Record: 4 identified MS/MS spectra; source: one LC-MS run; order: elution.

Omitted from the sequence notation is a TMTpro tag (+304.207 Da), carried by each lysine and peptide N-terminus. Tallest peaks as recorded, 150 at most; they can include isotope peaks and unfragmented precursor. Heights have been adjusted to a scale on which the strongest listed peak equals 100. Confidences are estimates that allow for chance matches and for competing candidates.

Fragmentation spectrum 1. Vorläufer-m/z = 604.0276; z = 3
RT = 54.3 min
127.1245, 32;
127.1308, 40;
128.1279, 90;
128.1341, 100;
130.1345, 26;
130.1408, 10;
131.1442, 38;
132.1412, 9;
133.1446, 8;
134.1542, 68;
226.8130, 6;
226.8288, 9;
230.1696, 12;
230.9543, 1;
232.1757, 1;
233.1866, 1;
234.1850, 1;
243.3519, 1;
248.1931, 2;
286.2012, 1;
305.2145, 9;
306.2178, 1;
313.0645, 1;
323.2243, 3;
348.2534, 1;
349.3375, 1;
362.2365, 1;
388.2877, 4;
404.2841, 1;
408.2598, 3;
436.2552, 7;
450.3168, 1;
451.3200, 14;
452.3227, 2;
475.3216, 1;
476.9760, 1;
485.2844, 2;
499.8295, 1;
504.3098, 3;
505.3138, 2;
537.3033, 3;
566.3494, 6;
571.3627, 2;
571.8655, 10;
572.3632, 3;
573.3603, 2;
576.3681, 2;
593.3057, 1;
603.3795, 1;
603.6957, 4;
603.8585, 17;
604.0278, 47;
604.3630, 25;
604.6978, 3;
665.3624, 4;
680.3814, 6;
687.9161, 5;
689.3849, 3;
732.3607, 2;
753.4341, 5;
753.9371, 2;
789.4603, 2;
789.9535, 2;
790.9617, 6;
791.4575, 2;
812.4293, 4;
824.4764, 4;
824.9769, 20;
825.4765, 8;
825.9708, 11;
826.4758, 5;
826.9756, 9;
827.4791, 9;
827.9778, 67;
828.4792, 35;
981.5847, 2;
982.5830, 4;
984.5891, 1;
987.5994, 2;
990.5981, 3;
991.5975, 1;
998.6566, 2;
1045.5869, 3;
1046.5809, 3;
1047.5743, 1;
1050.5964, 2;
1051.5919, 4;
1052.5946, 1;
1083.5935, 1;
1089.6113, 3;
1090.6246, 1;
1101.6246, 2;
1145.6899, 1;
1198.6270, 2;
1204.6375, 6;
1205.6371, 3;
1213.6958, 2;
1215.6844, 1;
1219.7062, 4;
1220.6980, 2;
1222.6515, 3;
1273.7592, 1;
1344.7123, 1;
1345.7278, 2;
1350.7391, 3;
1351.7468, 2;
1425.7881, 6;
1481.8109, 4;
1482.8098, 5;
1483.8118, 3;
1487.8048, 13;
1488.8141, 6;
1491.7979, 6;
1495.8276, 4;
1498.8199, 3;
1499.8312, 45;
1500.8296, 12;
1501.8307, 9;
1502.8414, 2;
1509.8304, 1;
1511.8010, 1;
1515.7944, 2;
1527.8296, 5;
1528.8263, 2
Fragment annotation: y1 +K = 451.3200; y2 +D = 566.3494; y3 +K = 998.6566; y3^2+ = 499.8295; y6^2+ +TQF = 687.9161; b1 +M = 436.2552; b2 +T = 537.3033; b3 +Q = 665.3624; b4 +F = 812.4293; b6^2+ +KD = 680.3814; a1 = 408.2598; parent^3+ = 604.0278; intact tag = 305.2145; reporter = 127.1245; reporter = 127.1308; reporter = 128.1279; reporter = 128.1341; reporter = 130.1345; reporter = 130.1408; reporter = 131.1442; reporter = 132.1412; reporter = 133.1446; reporter = 134.1542; intact tag isotope = 306.2178; y1 isotope = 452.3227; parent^3+ isotope = 604.3630; parent^3+ 2nd isotope = 604.6978
Proposed peptide: MTQFKDK
Conf.: 0.90
Formula: C63[13C]21H139N13[15N]6O21S
Precursor neutral mass: 1809.061 Da

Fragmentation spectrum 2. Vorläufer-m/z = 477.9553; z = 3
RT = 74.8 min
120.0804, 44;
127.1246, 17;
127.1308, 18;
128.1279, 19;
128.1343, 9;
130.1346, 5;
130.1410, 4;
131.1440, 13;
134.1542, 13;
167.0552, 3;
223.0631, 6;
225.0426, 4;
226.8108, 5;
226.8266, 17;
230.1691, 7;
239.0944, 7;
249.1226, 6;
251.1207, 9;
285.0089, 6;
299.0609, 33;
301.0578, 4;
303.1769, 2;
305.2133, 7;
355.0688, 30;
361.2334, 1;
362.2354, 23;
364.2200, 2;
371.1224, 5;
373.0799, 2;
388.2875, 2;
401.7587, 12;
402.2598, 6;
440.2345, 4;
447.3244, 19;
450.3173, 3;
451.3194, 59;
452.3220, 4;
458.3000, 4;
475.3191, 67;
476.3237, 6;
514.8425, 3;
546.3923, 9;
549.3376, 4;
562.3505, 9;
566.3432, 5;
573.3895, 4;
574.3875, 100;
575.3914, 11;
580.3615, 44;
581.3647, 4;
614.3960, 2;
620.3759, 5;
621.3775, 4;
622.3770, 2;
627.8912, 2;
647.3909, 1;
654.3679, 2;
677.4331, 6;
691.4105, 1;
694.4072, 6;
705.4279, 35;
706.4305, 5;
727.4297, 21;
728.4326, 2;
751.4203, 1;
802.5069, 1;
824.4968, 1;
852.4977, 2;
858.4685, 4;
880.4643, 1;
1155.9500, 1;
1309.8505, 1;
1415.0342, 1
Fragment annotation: y1 +K = 451.3194; y2 +E = 580.3615; y3 +F = 727.4297; y3^2+ = 364.2200; y4 +M = 858.4685; b1 +G = 362.2354; b2 +I = 475.3191; b3 +V = 574.3875; b4 +M = 705.4279; b5 +F = 852.4977; y2-H2O = 562.3505; a2 = 447.3244; a3 = 546.3923; a4 = 677.4331; a5 = 824.4968; imm F = 120.0804; intact tag = 305.2133; reporter = 127.1246; reporter = 127.1308; reporter = 128.1279; reporter = 128.1343; reporter = 130.1346; reporter = 130.1410; reporter = 131.1440; reporter = 134.1542; y1 isotope = 452.3220; b2 isotope = 476.3237; b3 isotope = 575.3914; y2 isotope = 581.3647; b4 isotope = 706.4305; y3 isotope = 728.4326
Proposed peptide: GIVMFEK
Conf.: 0.99
Formula: C54[13C]14H112N10[15N]4O16S
Precursor neutral mass: 1430.844 Da

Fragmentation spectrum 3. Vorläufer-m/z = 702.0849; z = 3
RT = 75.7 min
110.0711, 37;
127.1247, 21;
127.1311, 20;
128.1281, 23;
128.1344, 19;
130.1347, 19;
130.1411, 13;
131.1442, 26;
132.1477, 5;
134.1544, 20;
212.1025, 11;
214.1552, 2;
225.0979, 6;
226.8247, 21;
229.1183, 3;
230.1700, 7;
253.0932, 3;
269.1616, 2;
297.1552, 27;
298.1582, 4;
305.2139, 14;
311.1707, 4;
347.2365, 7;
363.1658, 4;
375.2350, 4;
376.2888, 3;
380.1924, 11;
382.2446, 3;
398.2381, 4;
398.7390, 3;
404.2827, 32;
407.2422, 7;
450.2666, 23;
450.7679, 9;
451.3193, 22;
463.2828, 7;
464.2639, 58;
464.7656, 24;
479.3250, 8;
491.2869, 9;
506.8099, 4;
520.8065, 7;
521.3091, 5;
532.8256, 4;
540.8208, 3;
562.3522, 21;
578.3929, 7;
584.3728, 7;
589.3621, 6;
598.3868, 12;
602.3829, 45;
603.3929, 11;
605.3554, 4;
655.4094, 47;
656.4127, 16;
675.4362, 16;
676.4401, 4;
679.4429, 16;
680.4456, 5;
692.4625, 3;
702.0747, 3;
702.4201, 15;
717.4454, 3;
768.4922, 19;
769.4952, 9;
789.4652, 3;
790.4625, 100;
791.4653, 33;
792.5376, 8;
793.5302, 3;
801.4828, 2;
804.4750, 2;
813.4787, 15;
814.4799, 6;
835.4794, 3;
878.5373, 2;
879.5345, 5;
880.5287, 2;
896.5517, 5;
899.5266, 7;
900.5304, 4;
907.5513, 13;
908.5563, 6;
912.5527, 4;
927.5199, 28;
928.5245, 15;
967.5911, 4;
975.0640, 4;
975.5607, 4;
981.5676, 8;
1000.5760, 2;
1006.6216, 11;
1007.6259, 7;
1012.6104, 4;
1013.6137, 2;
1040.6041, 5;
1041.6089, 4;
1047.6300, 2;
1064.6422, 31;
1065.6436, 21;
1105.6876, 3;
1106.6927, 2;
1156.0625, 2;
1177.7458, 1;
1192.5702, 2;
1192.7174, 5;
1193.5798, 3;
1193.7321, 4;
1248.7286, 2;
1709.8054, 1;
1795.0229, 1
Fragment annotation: y1 +K = 451.3193; y2 +F = 598.3868; y3 +G = 655.4094; y4 +I = 768.4922; y5 +Q = 896.5517; y6 +A = 967.5911; y7 +P = 1064.6422; y7^2+ = 532.8256; y8^2+ +I = 589.3621; b2 +GT = 463.2828; b3 +V = 562.3522; b4 +I = 675.4362; b5 +D = 790.4625; b6 +H = 927.5199; b6^2+ = 464.2639; b7 +I = 1040.6041; b7^2+ = 520.8065; a6 = 899.5266; a7 = 1012.6104; internal DH-CO = 225.0979; internal ID = 229.1183; internal DH = 253.0932; internal PAQ = 297.1552; imm H = 110.0711; intact tag = 305.2139; reporter = 127.1247; reporter = 127.1311; reporter = 128.1281; reporter = 128.1344; reporter = 130.1347; reporter = 130.1411; reporter = 131.1442; reporter = 132.1477; reporter = 134.1544; internal PAQ isotope = 298.1582; b6^2+ isotope = 464.7656; b7^2+ isotope = 521.3091; y3 isotope = 656.4127; b4 isotope = 676.4401; y4 isotope = 769.4952; b5 isotope = 791.4653; a6 isotope = 900.5304; b6 isotope = 928.5245; a7 isotope = 1013.6137; b7 isotope = 1041.6089; y7 isotope = 1065.6436
Proposed peptide: GTVIDHIPAQIGFK
Conf.: 0.99
Formula: C85[13C]14H160N20[15N]4O25
Precursor neutral mass: 2103.233 Da

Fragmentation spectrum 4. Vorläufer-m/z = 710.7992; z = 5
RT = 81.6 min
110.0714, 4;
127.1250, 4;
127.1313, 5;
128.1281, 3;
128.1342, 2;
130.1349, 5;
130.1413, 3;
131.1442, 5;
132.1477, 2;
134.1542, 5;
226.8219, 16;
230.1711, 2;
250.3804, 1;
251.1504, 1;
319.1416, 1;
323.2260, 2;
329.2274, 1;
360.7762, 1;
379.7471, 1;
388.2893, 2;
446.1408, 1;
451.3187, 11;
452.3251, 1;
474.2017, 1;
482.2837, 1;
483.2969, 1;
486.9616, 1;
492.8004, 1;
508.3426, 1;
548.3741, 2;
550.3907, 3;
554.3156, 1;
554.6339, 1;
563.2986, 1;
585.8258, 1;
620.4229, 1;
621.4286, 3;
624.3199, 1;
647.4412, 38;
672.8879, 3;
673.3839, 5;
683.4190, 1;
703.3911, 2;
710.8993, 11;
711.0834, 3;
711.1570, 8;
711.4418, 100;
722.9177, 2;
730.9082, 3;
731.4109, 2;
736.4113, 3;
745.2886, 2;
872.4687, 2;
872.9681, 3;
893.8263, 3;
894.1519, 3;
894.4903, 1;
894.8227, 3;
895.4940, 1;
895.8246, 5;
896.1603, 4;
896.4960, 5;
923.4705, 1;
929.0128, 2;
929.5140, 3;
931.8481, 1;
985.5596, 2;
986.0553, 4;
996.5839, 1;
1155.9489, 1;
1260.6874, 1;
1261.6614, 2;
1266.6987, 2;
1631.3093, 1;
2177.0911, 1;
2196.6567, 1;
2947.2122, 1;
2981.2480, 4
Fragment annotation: y1 +K = 451.3187; y2 +V = 550.3907; y3 +A = 621.4286; y4^2+ +H = 379.7471; y9^2+ = 672.8879; b8^2+ = 730.9082; b11^2+ +PAD = 872.4687; b12^2+ +I = 929.0128; b13^2+ +I = 985.5596; internal PFND = 474.2017; imm H = 110.0714; reporter = 127.1250; reporter = 127.1313; reporter = 128.1281; reporter = 128.1342; reporter = 130.1349; reporter = 130.1413; reporter = 131.1442; reporter = 132.1477; reporter = 134.1542; y1 isotope = 452.3251; y9^2+ isotope = 673.3839; b8^2+ isotope = 731.4109; b11^2+ isotope = 872.9681; b12^2+ isotope = 929.5140; b13^2+ isotope = 986.0553
Proposed peptide: YSDGFGPKPADIIHVPFNDLHAVK
Conf.: 0.90
Formula: C147[13C]21H256N34[15N]6O43
Precursor neutral mass: 3548.960 Da

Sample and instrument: Peptides were generated by digestion with trypsin. Instrument of acquisition: Orbitrap Fusion Lumos.